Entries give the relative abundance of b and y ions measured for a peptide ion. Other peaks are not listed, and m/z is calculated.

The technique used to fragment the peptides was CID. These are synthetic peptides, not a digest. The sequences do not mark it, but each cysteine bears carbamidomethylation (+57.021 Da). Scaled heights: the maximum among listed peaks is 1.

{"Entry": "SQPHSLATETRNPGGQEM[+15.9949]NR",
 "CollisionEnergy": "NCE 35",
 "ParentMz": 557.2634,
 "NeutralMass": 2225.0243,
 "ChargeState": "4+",
 "peaks": {"175.119": [0.02, "y1"],"216.098": [1.00, "b2"],"218.602": [0.02, "y3^2"],"269.124": [0.01, "b5^2"],"283.124": [0.05, "y4^2"],"289.162": [0.11, "y2"],"325.666": [0.10, "b6^2"],"347.153": [0.23, "y5^2"],"361.185": [0.15, "b7^2"],"375.664": [0.15, "y6^2"],"392.184": [0.01, "y10^3"],"404.174": [0.05, "y7^2"],"425.867": [0.08, "y11^3"],"436.197": [0.49, "y3"],"450.210": [0.08, "b4"],"452.701": [0.60, "y8^2"],"473.904": [0.01, "b13^3"],"476.230": [0.44, "b9^2"],"502.564": [0.64, "y13^3"],"509.722": [0.08, "y9^2"],"511.918": [0.54, "b15^3"],"526.243": [0.40, "y14^3"],"537.242": [0.20, "b5"],"563.937": [0.01, "y15^3"],"565.240": [0.63, "y4"],"592.948": [0.04, "y16^3"],"597.619": [0.24, "b17^3"],"638.297": [0.78, "y11^2"],"638.634": [0.78, "y17^3"],"650.326": [0.22, "b6"],"661.826": [0.74, "b12^2"],"670.985": [0.02, "y18^3"],"684.645": [0.05, "b19^3"],"693.298": [0.16, "y5"],"702.818": [0.88, "y12^2"],"710.352": [0.04, "b13^2"],"713.671": [0.01, "y19^3"],"721.363": [0.38, "b7"],"738.863": [0.41, "b14^2"],"750.320": [0.24, "y6"],"753.342": [0.79, "y13^2"],"767.374": [0.49, "b15^2"],"788.860": [0.44, "y14^2"],"807.341": [0.03, "y7"],"822.410": [0.14, "b8"],"845.402": [0.04, "y15^2"],"895.924": [0.06, "b17^2"],"904.394": [0.04, "y8"],"951.453": [0.04, "b9"],"957.448": [0.01, "y17^2"],"969.442": [0.01, "b18^2"],"1018.437": [0.02, "y9"],"1052.501": [0.01, "b10"],"1322.645": [0.01, "b12"]}}

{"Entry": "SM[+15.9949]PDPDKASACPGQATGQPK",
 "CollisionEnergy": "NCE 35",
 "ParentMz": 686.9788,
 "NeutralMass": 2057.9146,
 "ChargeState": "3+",
 "peaks": {"215.126": [0.01, "y4^2"],"235.075": [0.05, "b2"],"244.166": [0.01, "y2"],"265.650": [0.01, "y5^2"],"301.169": [0.01, "y6^2"],"332.127": [0.01, "b3"],"365.198": [0.01, "y7^2"],"372.224": [0.01, "y3"],"393.709": [0.01, "y8^2"],"394.168": [0.01, "b7^2"],"429.246": [0.01, "y4"],"442.235": [0.12, "y9^2"],"447.154": [0.01, "b4"],"473.203": [0.01, "b9^2"],"508.721": [0.01, "b10^2"],"522.251": [0.03, "y10^2"],"530.293": [0.03, "y5"],"544.207": [0.01, "b5"],"557.769": [0.01, "y11^2"],"588.737": [0.07, "b11^2"],"601.285": [0.04, "y12^2"],"601.330": [0.04, "y6"],"636.804": [0.01, "y13^2"],"637.263": [0.01, "b12^2"],"659.234": [0.01, "b6"],"665.774": [0.01, "b13^2"],"700.851": [0.01, "y14^2"],"729.389": [0.03, "y7"],"729.803": [0.03, "b14^2"],"758.365": [0.01, "y15^2"],"765.322": [0.03, "b15^2"],"786.410": [0.01, "y8"],"787.329": [0.01, "b7"],"806.891": [0.10, "y16^2"],"815.845": [0.01, "b16^2"],"844.356": [0.01, "b17^2"],"858.366": [0.01, "b8"],"883.463": [0.13, "y9"],"908.385": [0.05, "b18^2"],"912.931": [1.00, "y18^2"],"945.398": [0.01, "b9"],"956.912": [0.01, "b19^2"],"986.449": [0.01, "y19^2"],"1016.435": [0.02, "b10"],"1043.494": [0.01, "y10"],"1114.531": [0.01, "y11"],"1176.466": [0.05, "b11"],"1201.563": [0.01, "y12"],"1272.600": [0.01, "y13"],"1330.540": [0.01, "b13"],"1400.695": [0.01, "y14"],"1458.599": [0.01, "b14"]}}

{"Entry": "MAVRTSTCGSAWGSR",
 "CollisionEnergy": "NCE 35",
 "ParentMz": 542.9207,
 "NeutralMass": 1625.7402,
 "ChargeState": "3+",
 "peaks": {"160.090": [0.01, "y3^2"],"175.119": [0.09, "y1"],"203.085": [0.08, "b2"],"253.130": [0.14, "y4^2"],"262.151": [0.06, "y2"],"280.155": [0.01, "b5^2"],"288.648": [0.05, "y5^2"],"302.153": [0.05, "b3"],"319.172": [0.40, "y3"],"332.164": [0.02, "y6^2"],"360.675": [0.05, "y7^2"],"374.195": [0.05, "b7^2"],"440.690": [0.22, "y8^2"],"454.210": [0.14, "b8^2"],"458.254": [0.08, "b4"],"482.721": [0.14, "b9^2"],"491.214": [0.15, "y9^2"],"505.252": [1.00, "y4"],"526.237": [0.23, "b10^2"],"534.730": [0.43, "y10^2"],"559.302": [0.03, "b5"],"561.755": [0.14, "b11^2"],"576.289": [0.32, "y5"],"585.254": [0.04, "y11^2"],"646.334": [0.13, "b6"],"654.795": [0.21, "b12^2"],"663.304": [0.32, "y12^2"],"663.321": [0.32, "y6"],"683.306": [0.14, "b13^2"],"712.839": [0.81, "y13^2"],"720.342": [0.37, "y7"],"726.822": [0.03, "b14^2"],"747.382": [0.16, "b7"],"748.357": [0.67, "y14^2"],"880.373": [0.06, "y8"],"907.412": [0.04, "b8"],"964.434": [0.04, "b9"],"981.421": [0.02, "y9"],"1051.466": [0.03, "b10"],"1068.453": [0.01, "y10"],"1122.503": [0.07, "b11"],"1169.500": [0.01, "y11"]}}

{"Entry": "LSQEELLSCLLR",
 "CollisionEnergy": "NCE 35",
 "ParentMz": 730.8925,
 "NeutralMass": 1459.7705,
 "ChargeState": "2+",
 "peaks": {"288.203": [0.11, "y2"],"329.182": [0.01, "b3"],"401.287": [0.10, "y3"],"437.763": [0.01, "y7^2"],"458.225": [0.05, "b4"],"561.318": [0.44, "y4"],"587.267": [0.12, "b5"],"630.834": [0.18, "y10^2"],"648.350": [1.00, "y5"],"674.350": [0.04, "y11^2"],"700.351": [0.24, "b6"],"761.434": [0.47, "y6"],"813.435": [0.43, "b7"],"874.518": [0.24, "y7"],"900.467": [0.15, "b8"],"1003.560": [0.18, "y8"],"1060.498": [0.07, "b9"],"1132.603": [0.15, "y9"],"1173.582": [0.18, "b10"],"1260.662": [0.01, "y10"],"1286.666": [0.26, "b11"],"1347.694": [0.01, "y11"]}}

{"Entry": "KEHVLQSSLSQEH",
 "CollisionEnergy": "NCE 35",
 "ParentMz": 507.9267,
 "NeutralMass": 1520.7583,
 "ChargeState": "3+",
 "peaks": {"156.077": [0.09, "y1"],"198.106": [0.01, "b3^2"],"207.093": [0.01, "y3^2"],"247.640": [0.01, "b4^2"],"250.609": [0.04, "y4^2"],"258.145": [0.02, "b2"],"285.119": [0.08, "y2"],"304.182": [0.17, "b5^2"],"307.151": [0.08, "y5^2"],"350.667": [0.09, "y6^2"],"368.211": [0.56, "b6^2"],"394.183": [0.19, "y7^2"],"395.204": [0.20, "b3"],"411.727": [0.44, "b7^2"],"413.178": [0.11, "y3"],"455.243": [0.48, "b8^2"],"458.212": [0.28, "y8^2"],"494.272": [0.53, "b4"],"500.210": [1.00, "y4"],"511.785": [0.02, "b9^2"],"514.754": [0.01, "y9^2"],"555.301": [0.20, "b10^2"],"564.288": [0.03, "y10^2"],"607.356": [0.46, "b5"],"613.294": [0.70, "y5"],"619.330": [0.08, "b11^2"],"632.818": [0.09, "y11^2"],"683.852": [0.33, "b12^2"],"697.339": [0.10, "y12^2"],"700.326": [0.45, "y6"],"735.415": [0.15, "b6"],"787.358": [0.76, "y7"],"822.447": [0.07, "b7"],"909.479": [0.06, "b8"],"915.417": [0.06, "y8"],"1022.563": [0.01, "b9"],"1028.501": [0.01, "y9"],"1109.595": [0.01, "b10"],"1127.569": [0.01, "y10"],"1237.654": [0.01, "b11"]}}

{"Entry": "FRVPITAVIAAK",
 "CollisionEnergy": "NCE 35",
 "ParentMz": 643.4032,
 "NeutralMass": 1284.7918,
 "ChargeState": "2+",
 "peaks": {"218.150": [0.13, "y2"],"289.187": [0.25, "y3"],"304.177": [0.14, "b2"],"337.216": [0.01, "y7^2"],"357.719": [0.01, "b6^2"],"393.237": [0.36, "b7^2"],"402.271": [0.19, "y4"],"403.245": [0.08, "b3"],"442.284": [0.01, "y9^2"],"442.771": [0.77, "b8^2"],"491.818": [0.01, "y10^2"],"499.313": [0.43, "b9^2"],"500.298": [0.01, "b4"],"501.340": [0.06, "y5"],"534.832": [0.22, "b10^2"],"570.350": [0.06, "b11^2"],"572.377": [0.05, "y6"],"613.382": [0.11, "b5"],"673.424": [0.07, "y7"],"714.430": [0.06, "b6"],"785.467": [0.37, "b7"],"786.508": [0.14, "y8"],"883.561": [0.27, "y9"],"884.535": [1.00, "b8"],"982.630": [0.23, "y10"],"997.619": [0.52, "b9"],"1068.656": [0.53, "b10"],"1138.731": [0.01, "y11"],"1139.693": [0.54, "b11"]}}

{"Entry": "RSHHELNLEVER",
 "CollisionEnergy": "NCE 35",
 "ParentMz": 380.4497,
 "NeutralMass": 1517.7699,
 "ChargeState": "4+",
 "peaks": {"122.574": [0.01, "b2^2"],"152.584": [0.01, "y2^2"],"173.424": [0.01, "b4^3"],"175.119": [0.04, "y1"],"191.103": [0.01, "b3^2"],"202.119": [0.10, "y3^2"],"216.438": [0.01, "b5^3"],"244.140": [0.01, "b2"],"254.133": [0.01, "b6^3"],"259.633": [0.01, "b4^2"],"266.640": [0.03, "y4^2"],"292.147": [0.02, "b7^3"],"304.162": [0.17, "y2"],"323.182": [0.03, "y5^2"],"324.154": [0.07, "b5^2"],"329.842": [0.07, "b8^3"],"372.856": [1.00, "b9^3"],"380.696": [0.01, "b6^2"],"381.199": [0.01, "b3"],"403.230": [0.76, "y3"],"405.879": [0.07, "b10^3"],"425.886": [0.01, "y10^3"],"436.745": [0.01, "y7^2"],"437.718": [0.45, "b7^2"],"448.893": [0.02, "b11^3"],"454.897": [0.02, "y11^3"],"494.260": [0.57, "b8^2"],"501.267": [0.01, "y8^2"],"518.258": [0.01, "b4"],"532.273": [0.09, "y4"],"558.781": [0.26, "b9^2"],"569.796": [0.01, "y9^2"],"608.315": [0.01, "b10^2"],"645.357": [0.01, "y5"],"647.301": [0.01, "b5"],"672.836": [0.01, "b11^2"],"760.385": [0.01, "b6"]}}

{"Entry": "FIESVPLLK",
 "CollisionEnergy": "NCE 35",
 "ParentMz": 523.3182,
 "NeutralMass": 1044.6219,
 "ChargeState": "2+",
 "peaks": {"235.670": [0.01, "y4^2"],"260.197": [0.01, "y2"],"261.160": [0.32, "b2"],"285.205": [0.01, "y5^2"],"373.281": [0.01, "y3"],"390.202": [0.08, "b3"],"393.242": [0.01, "y7^2"],"449.784": [0.03, "y8^2"],"470.334": [0.15, "y4"],"477.234": [0.02, "b4"],"569.402": [0.05, "y5"],"576.303": [0.02, "b5"],"656.434": [0.21, "y6"],"673.356": [0.01, "b6"],"785.477": [1.00, "y7"],"786.440": [0.35, "b7"],"898.561": [0.01, "y8"],"899.524": [0.02, "b8"]}}

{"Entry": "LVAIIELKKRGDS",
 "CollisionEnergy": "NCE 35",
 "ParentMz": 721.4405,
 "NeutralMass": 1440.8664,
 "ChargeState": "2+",
 "peaks": {"213.160": [0.04, "b2"],"221.077": [0.01, "y2"],"278.098": [0.01, "y3"],"284.197": [0.12, "b3"],"397.281": [0.11, "b4"],"402.240": [0.01, "y7^2"],"434.199": [0.09, "y4"],"466.762": [0.02, "y8^2"],"510.365": [0.05, "b5"],"523.304": [0.08, "y9^2"],"562.294": [0.28, "y5"],"579.846": [0.16, "y10^2"],"582.895": [0.17, "b10^2"],"611.406": [0.07, "b11^2"],"615.364": [0.38, "y11^2"],"639.408": [0.10, "b6"],"664.898": [0.08, "y12^2"],"668.919": [1.00, "b12^2"],"690.389": [0.24, "y6"],"752.492": [0.05, "b7"],"803.473": [0.18, "y7"],"880.587": [0.02, "b8"],"932.516": [0.25, "y8"],"1008.682": [0.04, "b9"],"1045.600": [0.30, "y9"],"1158.684": [0.05, "y10"],"1164.783": [0.01, "b10"],"1221.804": [0.01, "b11"],"1229.721": [0.08, "y11"],"1328.790": [0.01, "y12"]}}